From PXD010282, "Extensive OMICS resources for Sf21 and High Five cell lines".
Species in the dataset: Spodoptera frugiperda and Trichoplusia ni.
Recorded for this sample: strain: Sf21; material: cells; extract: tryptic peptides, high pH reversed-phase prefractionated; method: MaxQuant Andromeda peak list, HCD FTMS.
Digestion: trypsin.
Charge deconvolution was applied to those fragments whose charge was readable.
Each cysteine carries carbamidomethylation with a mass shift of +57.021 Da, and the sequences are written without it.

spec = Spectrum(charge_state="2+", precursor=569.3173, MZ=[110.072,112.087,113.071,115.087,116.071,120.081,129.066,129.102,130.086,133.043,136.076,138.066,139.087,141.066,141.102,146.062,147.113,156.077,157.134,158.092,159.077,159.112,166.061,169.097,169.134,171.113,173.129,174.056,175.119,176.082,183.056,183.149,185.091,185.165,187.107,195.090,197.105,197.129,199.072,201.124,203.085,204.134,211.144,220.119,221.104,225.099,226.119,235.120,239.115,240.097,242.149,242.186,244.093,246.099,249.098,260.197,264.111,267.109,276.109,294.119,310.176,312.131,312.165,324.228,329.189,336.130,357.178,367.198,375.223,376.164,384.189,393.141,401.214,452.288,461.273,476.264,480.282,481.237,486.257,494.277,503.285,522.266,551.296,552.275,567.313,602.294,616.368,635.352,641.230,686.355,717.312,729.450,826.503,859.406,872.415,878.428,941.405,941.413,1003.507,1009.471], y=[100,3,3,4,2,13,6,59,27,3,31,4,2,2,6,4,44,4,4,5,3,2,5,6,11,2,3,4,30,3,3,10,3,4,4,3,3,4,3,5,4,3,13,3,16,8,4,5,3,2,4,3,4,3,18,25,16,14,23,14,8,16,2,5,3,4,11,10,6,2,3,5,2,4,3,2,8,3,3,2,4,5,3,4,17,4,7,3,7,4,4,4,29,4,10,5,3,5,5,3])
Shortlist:
  SSHPIIQDLK, probability 0.99
Precursor mass error: +0.9 ppm
Share of listed intensity explained: 46%
Bond coverage: 7 of 9
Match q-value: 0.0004
Neutral mass: 1136.620 Da
Termini: one end was not made by the enzyme
Explained peaks: {"147.11": "y1", "260.20": "y2", "375.22": "y3", "503.29": "y4", "616.37": "y5", "729.45": "y6", "826.50": "y7", "312.13": "b3", "522.27": "b5", "635.35": "b6", "878.43": "b8", "129.10": "y1-18", "130.09": "y1-17", "242.19": "y2-18", "486.26": "y4-17", "294.12": "b3-18", "324.23": "int. PII", "357.18": "int. IQD", "452.29": "int. PIIQ", "567.31": "int. PIIQD", "110.07": "immonium H"}